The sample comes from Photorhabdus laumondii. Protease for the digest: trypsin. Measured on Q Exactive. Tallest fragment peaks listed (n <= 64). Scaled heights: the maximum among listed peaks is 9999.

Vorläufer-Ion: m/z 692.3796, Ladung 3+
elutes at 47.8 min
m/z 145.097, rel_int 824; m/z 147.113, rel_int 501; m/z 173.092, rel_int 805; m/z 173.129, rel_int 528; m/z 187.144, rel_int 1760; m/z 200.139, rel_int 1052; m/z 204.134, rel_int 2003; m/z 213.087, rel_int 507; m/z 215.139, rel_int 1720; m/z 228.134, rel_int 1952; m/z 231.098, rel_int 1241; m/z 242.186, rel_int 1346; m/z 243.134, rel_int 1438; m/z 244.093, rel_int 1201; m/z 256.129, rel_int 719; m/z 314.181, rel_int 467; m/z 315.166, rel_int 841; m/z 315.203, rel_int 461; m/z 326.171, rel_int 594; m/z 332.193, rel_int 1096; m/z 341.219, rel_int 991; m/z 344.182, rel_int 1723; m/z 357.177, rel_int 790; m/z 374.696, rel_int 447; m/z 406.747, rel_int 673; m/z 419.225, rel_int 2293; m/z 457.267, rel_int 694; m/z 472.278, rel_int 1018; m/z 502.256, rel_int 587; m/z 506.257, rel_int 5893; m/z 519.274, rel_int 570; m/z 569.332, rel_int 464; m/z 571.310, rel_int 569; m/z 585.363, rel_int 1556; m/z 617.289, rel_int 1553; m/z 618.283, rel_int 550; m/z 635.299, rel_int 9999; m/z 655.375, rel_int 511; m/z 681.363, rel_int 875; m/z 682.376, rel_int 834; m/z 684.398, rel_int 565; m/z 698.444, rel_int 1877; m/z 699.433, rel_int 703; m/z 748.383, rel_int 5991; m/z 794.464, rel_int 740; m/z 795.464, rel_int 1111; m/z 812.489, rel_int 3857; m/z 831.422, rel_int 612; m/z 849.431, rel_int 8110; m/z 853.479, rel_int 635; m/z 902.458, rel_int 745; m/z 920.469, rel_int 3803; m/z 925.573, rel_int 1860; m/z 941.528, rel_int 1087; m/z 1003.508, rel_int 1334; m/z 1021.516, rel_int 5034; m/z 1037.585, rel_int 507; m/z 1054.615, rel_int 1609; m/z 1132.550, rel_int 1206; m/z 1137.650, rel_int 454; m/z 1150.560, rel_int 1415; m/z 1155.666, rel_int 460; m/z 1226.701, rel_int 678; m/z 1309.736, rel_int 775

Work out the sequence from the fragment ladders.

For precursor m/z 692.3796 and charge 3+: neutral mass 2074.117 Da.

The y-ion series, read from the C-terminus, with a start of 19.018 (water plus a proton):
y1 147.113: +128.095 = K
y2 204.134: +57.021 = G
y3 332.193: +128.059 = Q
y4 419.225: +87.032 = S
y5 506.257: +87.032 = S
y6 635.299: +129.042 = E
y7 748.383: +113.084 = L/I
y8 849.431: +101.048 = T
y9 920.469: +71.038 = A
y10 1021.516: +101.047 = T
y11 1150.560: +129.044 = E
Gap between the last y ion and the whole peptide (MH+): 924.56 = residues left unassigned

Starting from a proton (1.007), the b series reads from the N-terminus:
b2 242.186: +241.179 = a gap consistent with K + L/I
b4 472.278: +230.092 = a gap consistent with E + T, or M + V
b5 585.363: +113.085 = L/I
b6 698.444: +113.081 = L/I
b7 812.489: +114.045 = N
b8 925.573: +113.084 = L/I
b9 1054.615: +129.042 = E
b10 1155.666: +101.051 = T
b11 1226.701: +71.035 = A

These steps get as far as (241.179 Da)(230.092 Da)LLNLETATLESSQGK, leaving the gaps open. L stands for leucine or isoleucine, which have the same mass.

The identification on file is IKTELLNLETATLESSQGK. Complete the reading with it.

Gap 241.179 -> IK (241.179)
Gap 230.092 -> TE (230.090)
Calculated mass 2074.116 Da; observed 2074.117 Da.

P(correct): 0.99
Interpreted peaks:
- y1 +K, 147.11
- y2 +G, 204.13
- y3 +Q, 332.19
- y4 +S, 419.23
- y5 +S, 506.26
- y6 +E, 635.30
- y7 +L, 748.38
- y7(2+), 374.70
- y8 +T, 849.43
- y9 +A, 920.47
- y10 +T, 1021.52
- y11 +E, 1150.56
- b2 +IK, 242.19
- b4 +TE, 472.28
- b5 +L, 585.36
- b6 +L, 698.44
- b7 +N, 812.49
- b7(2+), 406.75
- b8 +L, 925.57
- b9 +E, 1054.62
- b10 +T, 1155.67
- b11 +A, 1226.70
- y3-H2O, 314.18
- y3-NH3, 315.17
- y6-H2O, 617.29
- y8-H2O, 831.42
- y9-H2O, 902.46
- y10-H2O, 1003.51
- y10-H2O(2+), 502.26
- y11-H2O, 1132.55
- b7-NH3, 795.46
- b9-NH3, 1037.59
- b10-H2O, 1137.65
- b10-H2O(2+), 569.33
- b12-H2O, 1309.74
- b12-H2O(2+), 655.38
- int. TA-CO, 145.10
- int. TA, 173.09
- int. TL-CO, 187.14
- int. LN-CO, 200.14
- int. TE-H2O, 213.09
- int. TL, 215.14
- int. LN, 228.13
- int. TE, 231.10
- int. EL, 243.13
- int. TEL-H2O, 326.17
- int. LLN, 341.22
- int. TEL, 344.18
- int. TELL, 457.27
- y6-H2O+i, 618.28
Likely co-fragmented peptide: DQLQEGEYGLFLGTAHPAK [z=3] - b2 244.09, y3 315.20, b3 357.18, y7 681.36, y9 941.53